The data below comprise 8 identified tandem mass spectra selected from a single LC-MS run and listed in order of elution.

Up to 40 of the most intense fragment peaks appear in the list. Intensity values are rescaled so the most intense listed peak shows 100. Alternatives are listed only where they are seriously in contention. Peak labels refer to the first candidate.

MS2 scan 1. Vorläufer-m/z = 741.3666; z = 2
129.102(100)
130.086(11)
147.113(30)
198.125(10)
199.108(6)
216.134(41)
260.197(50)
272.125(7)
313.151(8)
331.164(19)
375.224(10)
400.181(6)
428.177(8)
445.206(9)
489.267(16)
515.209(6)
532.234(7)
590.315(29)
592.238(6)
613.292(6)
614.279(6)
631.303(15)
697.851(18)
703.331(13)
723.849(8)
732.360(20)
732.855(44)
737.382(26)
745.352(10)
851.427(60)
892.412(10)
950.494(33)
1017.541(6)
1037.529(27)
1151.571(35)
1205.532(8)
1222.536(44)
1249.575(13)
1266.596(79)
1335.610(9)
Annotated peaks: y1-18 at 129.10, y1-17 at 130.09, y1 at 147.11, b2-18 at 198.13, b2-17 at 199.11, b2 at 216.13, y2 at 260.20, b3-18 at 313.15, b3 at 331.16, y3 at 375.22, b4-17 at 428.18, b4 at 445.21, y4 at 489.27, b5-17 at 515.21, b5 at 532.23, y5 at 590.32, b6-18 at 613.29, b6-17 at 614.28, b6 at 631.30, y12^2 at 697.85, prec-18^2 at 732.36, prec-17^2 at 732.86, y6 at 737.38, b7 at 745.35, y7 at 851.43, b8 at 892.41, y8 at 950.49, y9 at 1037.53, y10 at 1151.57, b11 at 1222.54, y11-17 at 1249.58, y11 at 1266.60, b12 at 1335.61
First choice: SKDNSVNFTNDLK
Conf.: 99%
Alternative assignments: none
PTMs: none; Order not fixed by the main ion series: none

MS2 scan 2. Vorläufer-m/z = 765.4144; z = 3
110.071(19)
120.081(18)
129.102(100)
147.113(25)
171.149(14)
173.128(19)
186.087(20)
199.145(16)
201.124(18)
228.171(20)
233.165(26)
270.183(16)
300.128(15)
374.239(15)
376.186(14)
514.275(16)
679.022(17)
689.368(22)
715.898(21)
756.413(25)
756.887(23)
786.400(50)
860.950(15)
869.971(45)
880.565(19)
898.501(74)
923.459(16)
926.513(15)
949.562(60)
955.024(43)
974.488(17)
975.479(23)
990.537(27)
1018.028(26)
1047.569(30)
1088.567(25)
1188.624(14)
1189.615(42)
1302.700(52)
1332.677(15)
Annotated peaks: immonium H at 110.07, immonium F at 120.08, y1-18 at 129.10, y1 at 147.11, a2 at 173.13, b2 at 201.12, y13^2 at 689.37, y16^2 at 869.97, y17^2 at 926.51, y18^2 at 955.02, y19^2 at 990.54, y20^2 at 1047.57, y12-18 at 1302.70
First choice: VTNAGITFIGPKPHAIEVMGNK
Conf.: 90%
Alternative assignments: none
PTMs: none; Order not fixed by the main ion series: V1-T2, T7-I9, G10-N21

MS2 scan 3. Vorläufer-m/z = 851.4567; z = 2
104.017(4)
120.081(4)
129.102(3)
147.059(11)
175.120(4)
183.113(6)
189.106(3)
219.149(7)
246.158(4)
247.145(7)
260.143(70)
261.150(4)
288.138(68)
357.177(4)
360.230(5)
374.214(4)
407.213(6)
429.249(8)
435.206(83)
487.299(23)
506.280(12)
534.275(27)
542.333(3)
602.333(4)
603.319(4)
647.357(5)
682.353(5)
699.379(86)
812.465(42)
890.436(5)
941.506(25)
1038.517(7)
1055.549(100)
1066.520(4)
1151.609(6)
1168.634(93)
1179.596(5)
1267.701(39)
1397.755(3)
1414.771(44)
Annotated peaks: immonium F at 120.08, a1 at 147.06, y1 at 175.12, int. FV-28 at 219.15, y2 at 246.16, int. FV at 247.15, a2 at 260.14, b2 at 288.14, int. INE at 357.18, int. IFV at 360.23, y3 at 374.21, a3 at 407.21, b3 at 435.21, y4 at 487.30, a4 at 506.28, b4 at 534.28, b5 at 647.36, y6-17 at 682.35, y6 at 699.38, y7 at 812.47, b7 at 890.44, y8 at 941.51, y9-17 at 1038.52, y9 at 1055.55, y10-17 at 1151.61, y10 at 1168.63, y11 at 1267.70, y12-17 at 1397.76, y12 at 1414.77
First choice: C[+71.0371]IFVINELPDLQAR
Conf.: 90%
Alternative assignments: none

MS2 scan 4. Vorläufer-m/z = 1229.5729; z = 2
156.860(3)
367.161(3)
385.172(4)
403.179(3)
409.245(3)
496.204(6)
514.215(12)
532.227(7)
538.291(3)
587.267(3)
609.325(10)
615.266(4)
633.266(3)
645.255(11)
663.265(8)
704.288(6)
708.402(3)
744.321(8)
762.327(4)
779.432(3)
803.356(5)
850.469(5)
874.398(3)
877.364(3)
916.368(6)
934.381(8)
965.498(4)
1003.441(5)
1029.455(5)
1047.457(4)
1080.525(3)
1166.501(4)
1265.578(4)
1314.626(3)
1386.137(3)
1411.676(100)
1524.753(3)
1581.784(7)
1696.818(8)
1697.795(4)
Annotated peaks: b4-18 at 385.17, b4 at 403.18, y3 at 409.25, b5-18 at 514.22, b5 at 532.23, y4 at 538.29, y5 at 609.33, b6-18 at 645.26, b6 at 663.27, y6 at 708.40, b7-18 at 744.32, b7 at 762.33, y7 at 779.43, y8 at 850.47, b8 at 877.36, b9-18 at 916.37, b9 at 934.38, y9 at 965.50, b10-18 at 1029.46, b10 at 1047.46, y10 at 1080.53, y12 at 1314.63, y13 at 1411.68, y14 at 1524.75, y15 at 1581.78, y16 at 1696.82
First choice: ETATEMVDGIPSFDDAAVAEYVK
Conf.: 99%
Alternative assignments: none
PTMs: none; Order not fixed by the main ion series: E1-T4, S12-F13, Y21-K23

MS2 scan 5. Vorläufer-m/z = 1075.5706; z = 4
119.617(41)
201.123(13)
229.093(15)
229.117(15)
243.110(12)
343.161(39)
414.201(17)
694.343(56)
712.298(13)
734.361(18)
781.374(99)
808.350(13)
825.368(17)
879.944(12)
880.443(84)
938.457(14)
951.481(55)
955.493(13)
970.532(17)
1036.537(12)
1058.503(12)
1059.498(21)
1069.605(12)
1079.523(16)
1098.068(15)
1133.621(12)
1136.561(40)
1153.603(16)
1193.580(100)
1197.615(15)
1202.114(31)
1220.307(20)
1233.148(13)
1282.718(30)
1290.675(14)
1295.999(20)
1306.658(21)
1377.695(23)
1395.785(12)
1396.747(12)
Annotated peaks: a2 at 201.12, int. NN at 229.09, b2 at 229.12, int. GGQ at 243.11, b3 at 343.16, b4 at 414.20, y6 at 694.34, b7-17 at 712.30, y7 at 781.37, b8-17 at 825.37, y8 at 880.44, b9-17 at 938.46, y9 at 951.48, b9 at 955.49, y10 at 1079.52, y11 at 1136.56, y12 at 1193.58, y36^3 at 1296.00, y13 at 1306.66, y14 at 1377.70
First choice: IDNANNSLIETQDLLNTIRDKNIDVVALGGQAVSPESYAK
Conf.: 90%
Alternative assignments: none
PTMs: none; Order not fixed by the main ion series: I1-D2, N5-I9, E10-V26, P35-K40

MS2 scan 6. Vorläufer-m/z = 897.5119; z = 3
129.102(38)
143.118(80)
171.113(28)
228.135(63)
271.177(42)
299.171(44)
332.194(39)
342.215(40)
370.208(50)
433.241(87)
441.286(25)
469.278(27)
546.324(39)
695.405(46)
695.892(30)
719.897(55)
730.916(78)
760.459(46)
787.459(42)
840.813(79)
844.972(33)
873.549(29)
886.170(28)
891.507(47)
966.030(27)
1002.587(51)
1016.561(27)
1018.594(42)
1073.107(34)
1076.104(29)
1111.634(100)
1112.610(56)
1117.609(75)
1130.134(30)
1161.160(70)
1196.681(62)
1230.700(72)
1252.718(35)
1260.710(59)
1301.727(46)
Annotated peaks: y1-18 at 129.10, a2 at 143.12, b2 at 171.11, b3 at 228.14, a4 at 271.18, b4 at 299.17, y3 at 332.19, a5 at 342.22, b5 at 370.21, y4 at 433.24, a6 at 441.29, b6 at 469.28, y5 at 546.32, b14^2 at 695.41, y13^2 at 719.90, b15^2 at 730.92, y7 at 760.46, b16^2 at 787.46, y24^3 at 840.81, b17^2 at 844.97, y8 at 873.55, prec-18^3 at 891.51, b19^2 at 966.03, y9 at 1002.59, b20^2 at 1016.56, y18^2 at 1018.59, b21^2 at 1073.11, y19^2 at 1076.10, y20^2 at 1111.63, y10 at 1117.61, y21^2 at 1161.16, y22^2 at 1196.68, y11 at 1230.70, b13 at 1252.72, y24^2 at 1260.71, y12 at 1301.73
First choice: GIGAAVADKKLIDHAIDELTLITGQK
Conf.: 99%
Alternative assignments: none
PTMs: none; Order not fixed by the main ion series: G1-I2, K9-D13, G24-K26

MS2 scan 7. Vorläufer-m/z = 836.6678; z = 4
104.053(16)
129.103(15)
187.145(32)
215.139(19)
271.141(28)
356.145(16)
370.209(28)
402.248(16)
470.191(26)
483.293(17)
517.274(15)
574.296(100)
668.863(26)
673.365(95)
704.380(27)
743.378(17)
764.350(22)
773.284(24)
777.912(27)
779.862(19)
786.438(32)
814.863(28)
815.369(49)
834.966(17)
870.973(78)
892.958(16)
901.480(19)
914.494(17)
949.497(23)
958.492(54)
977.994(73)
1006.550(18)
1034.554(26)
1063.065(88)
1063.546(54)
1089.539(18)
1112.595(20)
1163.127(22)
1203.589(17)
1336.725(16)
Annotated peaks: immonium M at 104.05, b4 at 271.14, int. PEE at 356.15, b5 at 370.21, y3 at 402.25, int. PEEN at 470.19, b6 at 483.29, y4 at 517.27, y5 at 574.30, y6 at 673.37, b8 at 743.38, y14^2 at 779.86, y8 at 901.48, y9 at 958.49, y10 at 1089.54, y11 at 1203.59
First choice: AAGAVIMEPIMKMEVLTPEENMGDIVGDLNR
Conf.: 90%
Alternative assignments: none
PTMs: none; Order not fixed by the main ion series: A1-A4, M7-E8, P9-T17, P18-E20, D24-I25, L29-R31

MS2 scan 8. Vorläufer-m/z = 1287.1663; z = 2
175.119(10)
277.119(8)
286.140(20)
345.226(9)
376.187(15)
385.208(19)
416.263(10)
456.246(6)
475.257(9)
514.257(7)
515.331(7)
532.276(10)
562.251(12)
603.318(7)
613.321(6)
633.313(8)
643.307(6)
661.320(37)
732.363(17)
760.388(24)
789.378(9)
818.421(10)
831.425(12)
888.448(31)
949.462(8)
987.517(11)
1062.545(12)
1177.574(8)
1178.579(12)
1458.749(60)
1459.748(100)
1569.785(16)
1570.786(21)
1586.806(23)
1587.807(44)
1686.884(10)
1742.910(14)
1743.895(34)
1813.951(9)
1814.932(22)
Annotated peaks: y1 at 175.12, int. FE at 277.12, b3 at 286.14, y3 at 345.23, int. VFE at 376.19, b4 at 385.21, y4 at 416.26, int. VVFE at 475.26, y5 at 515.33, b5 at 532.28, b6-18 at 643.31, b6 at 661.32, b7 at 760.39, y7 at 818.42, b8 at 831.43, b9 at 888.45, y8 at 949.46, b10 at 987.52, y9 at 1062.55, y10 at 1177.57, y10+i at 1178.58, y13 at 1458.75, y13+i at 1459.75, y14-17 at 1569.79, y14-17+i at 1570.79, y14 at 1586.81, y14+i at 1587.81, y16 at 1742.91
First choice: ADVVFEVAGVQPALDIMC[+71.0371]EVAGIR
Conf.: 90%
Alternative assignments: none

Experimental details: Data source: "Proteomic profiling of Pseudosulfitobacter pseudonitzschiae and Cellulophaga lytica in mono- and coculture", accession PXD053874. The study covers Cellulophaga lytica and Pseudosulfitobacter pseudonitzschiae. Experimental condition: material: cells from agar colonies; medium: RMAR agar (1.2% agar). Digestion: trypsin. The mass spectrometer used was Orbitrap Exploris 480, with HCD as the fragmentation method.